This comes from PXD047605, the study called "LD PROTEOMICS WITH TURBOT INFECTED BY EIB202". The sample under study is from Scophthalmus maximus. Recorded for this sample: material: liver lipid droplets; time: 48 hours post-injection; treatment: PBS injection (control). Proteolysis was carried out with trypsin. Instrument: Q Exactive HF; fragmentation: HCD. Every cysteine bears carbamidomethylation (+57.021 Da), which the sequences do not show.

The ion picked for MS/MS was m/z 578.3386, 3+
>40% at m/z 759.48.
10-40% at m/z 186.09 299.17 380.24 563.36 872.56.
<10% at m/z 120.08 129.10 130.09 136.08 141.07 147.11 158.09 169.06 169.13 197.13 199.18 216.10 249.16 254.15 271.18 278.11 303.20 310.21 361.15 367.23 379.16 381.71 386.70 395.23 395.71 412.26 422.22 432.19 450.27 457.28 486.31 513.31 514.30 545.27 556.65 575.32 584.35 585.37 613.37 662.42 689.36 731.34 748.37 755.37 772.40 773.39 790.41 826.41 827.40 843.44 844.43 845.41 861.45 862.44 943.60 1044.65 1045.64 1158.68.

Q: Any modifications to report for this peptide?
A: None.

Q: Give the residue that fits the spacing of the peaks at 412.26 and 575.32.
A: The gap is 163.06, which matches tyrosine (Y), residue mass 163.06.

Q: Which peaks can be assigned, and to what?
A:
147.11 → y1
303.20 → y3
450.27 → y4
563.36 → y5
662.42 → y6
759.48 → y7
380.24 → y7++
872.56 → y8
943.60 → y9
1044.65 → y10
1158.68 → y11
186.09 → b2
299.17 → b3
412.26 → b4
575.32 → b5
689.36 → b6
790.41 → b7
861.45 → b8
129.10 → y1-H2O
130.09 → y1-NH3
169.06 → b2-NH3
395.23 → b4-NH3
772.40 → b7-H2O
773.39 → b7-NH3
843.44 → b8-H2O
844.43 → b8-NH3
158.09 → a2
271.18 → a3
169.13 → internal PV-CO
197.13 → internal PV
216.10 → internal NT
278.11 → internal YN
310.21 → internal LPV
361.15 → internal YNT-H2O
379.16 → internal YNT
514.30 → internal PVLFG
613.37 → internal PVLFGV
120.08 → imm. F
136.08 → imm. Y
1045.64 → y10 M+1

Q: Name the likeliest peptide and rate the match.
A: ANIIYNTALPVLFGVK
Probability correct: 99%

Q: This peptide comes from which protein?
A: Sulfide:quinone oxidoreductase, mitochondrial (F2P81_006870, A0A6A4TFL4), residues 135 to 150; it is shared, with other genes numbering 2.

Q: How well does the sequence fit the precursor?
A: The calculated m/z comes out at 578.3381, for an error of +0.9 ppm.